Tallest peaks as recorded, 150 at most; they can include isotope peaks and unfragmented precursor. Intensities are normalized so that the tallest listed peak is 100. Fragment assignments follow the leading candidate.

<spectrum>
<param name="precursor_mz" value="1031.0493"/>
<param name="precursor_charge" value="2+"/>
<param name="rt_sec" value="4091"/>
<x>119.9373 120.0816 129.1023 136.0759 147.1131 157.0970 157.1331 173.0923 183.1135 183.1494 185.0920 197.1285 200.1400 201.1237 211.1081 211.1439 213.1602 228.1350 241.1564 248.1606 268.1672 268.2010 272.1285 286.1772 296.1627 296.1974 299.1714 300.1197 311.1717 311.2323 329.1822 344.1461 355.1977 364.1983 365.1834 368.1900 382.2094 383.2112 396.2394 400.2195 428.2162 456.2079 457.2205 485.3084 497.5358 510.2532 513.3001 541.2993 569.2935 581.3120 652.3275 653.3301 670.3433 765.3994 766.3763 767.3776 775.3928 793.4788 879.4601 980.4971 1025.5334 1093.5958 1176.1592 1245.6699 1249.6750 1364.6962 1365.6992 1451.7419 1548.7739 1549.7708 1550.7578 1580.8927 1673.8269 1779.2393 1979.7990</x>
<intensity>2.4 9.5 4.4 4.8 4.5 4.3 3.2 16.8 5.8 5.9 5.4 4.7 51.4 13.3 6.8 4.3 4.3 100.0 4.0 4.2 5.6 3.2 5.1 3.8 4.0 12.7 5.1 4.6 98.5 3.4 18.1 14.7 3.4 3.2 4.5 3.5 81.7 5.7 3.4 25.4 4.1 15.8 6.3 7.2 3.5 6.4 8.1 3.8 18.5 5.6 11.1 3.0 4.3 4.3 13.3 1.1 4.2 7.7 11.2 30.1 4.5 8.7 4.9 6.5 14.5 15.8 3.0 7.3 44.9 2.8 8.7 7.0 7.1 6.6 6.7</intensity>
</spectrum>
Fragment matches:
120.0816 immonium F
129.1023 y1-H2O
147.1131 y1
157.0970 GV internal
173.0923 TA internal
183.1494 LP-CO internal
185.0920 PS internal
200.1400 a2
211.1081 b2-NH3
211.1439 LP internal
213.1602 VI internal
228.1350 b2
248.1606 y2
268.1672 LTA-H2O internal
286.1772 LTA internal
299.1714 LNA internal
300.1197 PSN[Deamidated] internal
311.1717 b3-H2O
329.1822 b3
382.2094 b4-H2O
383.2112 b4-H2O 13C
400.2195 b4
456.2079 PSN[Deamidated]GV internal
485.3084 a5
510.2532 y4
513.3001 b5
569.2935 PSN[Deamidated]GVI internal
652.3275 y6
653.3301 y6 13C
766.3763 y7
767.3776 y7 13C
879.4601 y8
980.4971 y9
1093.5958 y10
1249.6750 y12
1364.6962 y13
1365.6992 y13 13C
1451.7419 y14
1548.7739 y15
1549.7708 y15 13C
Matches: {"NLTALPSN[Deamidated]GVITLNAADFTK": 0.99}
Mods: deamidation on N8
Formula: C91H149N23O31
Monoisotopic mass: 2060.0790 Da
Intensity explained: 78%
Bonds covered: 15 of 19
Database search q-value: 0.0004
Residues whose order the peaks leave open: N1-L2, G9-V10, D17-F18

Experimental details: The sample: material: cell pellet. Digestion protease: trypsin. Note that the instrument was Q Exactive.